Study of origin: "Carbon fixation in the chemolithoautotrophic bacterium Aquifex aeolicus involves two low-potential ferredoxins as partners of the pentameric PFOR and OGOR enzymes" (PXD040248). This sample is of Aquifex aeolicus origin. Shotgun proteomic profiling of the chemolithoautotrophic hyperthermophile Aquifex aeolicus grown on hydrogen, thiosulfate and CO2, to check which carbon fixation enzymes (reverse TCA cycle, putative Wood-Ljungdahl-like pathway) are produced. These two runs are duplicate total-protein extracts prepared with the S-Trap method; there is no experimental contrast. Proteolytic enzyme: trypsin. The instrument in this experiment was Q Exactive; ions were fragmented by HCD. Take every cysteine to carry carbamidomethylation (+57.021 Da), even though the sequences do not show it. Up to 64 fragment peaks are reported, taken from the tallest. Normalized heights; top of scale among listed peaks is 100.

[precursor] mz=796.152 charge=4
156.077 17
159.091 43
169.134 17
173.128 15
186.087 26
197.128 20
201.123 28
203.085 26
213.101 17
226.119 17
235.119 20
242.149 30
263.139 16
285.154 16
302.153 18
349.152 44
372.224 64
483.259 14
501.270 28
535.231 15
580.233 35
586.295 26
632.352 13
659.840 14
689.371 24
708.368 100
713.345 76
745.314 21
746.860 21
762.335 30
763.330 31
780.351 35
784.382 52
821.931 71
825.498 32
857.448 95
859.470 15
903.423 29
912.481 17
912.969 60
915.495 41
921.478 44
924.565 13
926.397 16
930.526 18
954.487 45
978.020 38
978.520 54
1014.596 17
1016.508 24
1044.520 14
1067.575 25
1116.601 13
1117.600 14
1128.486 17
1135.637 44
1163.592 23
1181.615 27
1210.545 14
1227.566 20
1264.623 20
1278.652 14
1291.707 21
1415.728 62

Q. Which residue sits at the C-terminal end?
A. Lysine, written K.

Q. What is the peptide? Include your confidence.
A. TSNNYTVYGQVLQAGGIPHNLGIAPDEPQK
Confidence: confident

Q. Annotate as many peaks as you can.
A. 372.224 (y(3)+); 501.270 (y(4)+); 713.345 (y(6)+); 784.382 (y(7)+); 954.487 (y(9)+); 1067.575 (y(10)+); 1181.615 (y(11)+); 659.840 (y(12)++); 1415.728 (y(13)+); 708.368 (y(13)++); 821.931 (y(16)++); 857.448 (y(17)++); 921.478 (y(18)++); 978.020 (y(19)++); 580.233 (b(5)+); 780.351 (b(7)+); 1128.486 (b(10)+); 1227.566 (b(11)+); 483.259 (y(4)-H2O+); 912.481 (y(18)-H2O++); 912.969 (y(18)-NH3++); 762.335 (b(7)-H2O+); 763.330 (b(7)-NH3+); 1210.545 (b(11)-NH3+); 173.128 (int(TV-CO)); 186.087 (int(GQ)); 201.123 (int(TV)); 226.119 (int(PQ)); 235.119 (int(PH)); 242.149 (int(LQ)); 263.139 (int(VY)); 285.154 (int(GQV)); 349.152 (int(YGQ)); 632.352 (int(PHNLGI)); 978.520 (y(19)++ isotope)

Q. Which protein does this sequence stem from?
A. Molybdopterin molybdenumtransferase (moeA1, O66448), residues 201 to 230.

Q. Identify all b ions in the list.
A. b5, b7, b10 and b11.